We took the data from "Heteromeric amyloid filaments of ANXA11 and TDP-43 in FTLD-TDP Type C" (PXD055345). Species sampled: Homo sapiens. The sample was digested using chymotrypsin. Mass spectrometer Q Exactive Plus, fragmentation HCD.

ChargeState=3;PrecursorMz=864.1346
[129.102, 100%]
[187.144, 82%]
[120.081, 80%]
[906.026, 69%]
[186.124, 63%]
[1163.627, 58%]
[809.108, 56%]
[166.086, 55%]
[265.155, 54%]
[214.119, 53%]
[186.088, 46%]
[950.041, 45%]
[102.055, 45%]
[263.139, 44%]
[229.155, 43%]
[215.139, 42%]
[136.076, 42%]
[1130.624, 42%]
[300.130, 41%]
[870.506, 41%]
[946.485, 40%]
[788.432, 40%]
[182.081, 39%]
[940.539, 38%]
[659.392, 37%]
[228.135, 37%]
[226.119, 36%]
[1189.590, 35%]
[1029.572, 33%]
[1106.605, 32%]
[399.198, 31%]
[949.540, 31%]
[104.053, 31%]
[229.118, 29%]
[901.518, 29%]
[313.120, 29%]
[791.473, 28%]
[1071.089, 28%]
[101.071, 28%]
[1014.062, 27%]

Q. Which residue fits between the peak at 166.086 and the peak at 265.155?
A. The gap equals 99.069 and corresponds to valine (V), which has a residue mass of 99.068.

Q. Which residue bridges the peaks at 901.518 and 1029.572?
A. A residue mass of 128.059, that of glutamine (Q), matches the observed gap of 128.054.

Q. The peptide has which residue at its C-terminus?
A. Phenylalanine (F).

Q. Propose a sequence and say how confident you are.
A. INKGFVEIQTPKIISAASEGGANVF, 0.99

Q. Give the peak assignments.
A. 101.071 immonium Q; 102.055 immonium E; 120.081 immonium F; 166.086 y1; 186.088 AN internal; 186.124 KG internal; 214.119 NV internal; 228.135 b2; 229.118 VE internal; 265.155 y2; 300.130 GGAN internal; 659.392 b6; 788.432 b7; 791.473 b14²⁺; 870.506 b16²⁺; 901.518 b8; 906.026 b17²⁺; 940.539 b18-H2O²⁺; 949.540 b18²⁺; 950.041 b18²⁺ 13C; 1014.062 b19²⁺; 1029.572 b9; 1071.089 b21²⁺; 1106.605 b22²⁺; 1130.624 b10; 1163.627 b23²⁺

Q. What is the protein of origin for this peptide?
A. Aspartate--tRNA ligase, cytoplasmic (DARS1, P14868), residues 211 to 235.

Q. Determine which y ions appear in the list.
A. y1 and y2.

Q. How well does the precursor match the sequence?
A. Theoretical m/z 864.1340; mass error +0.7 ppm.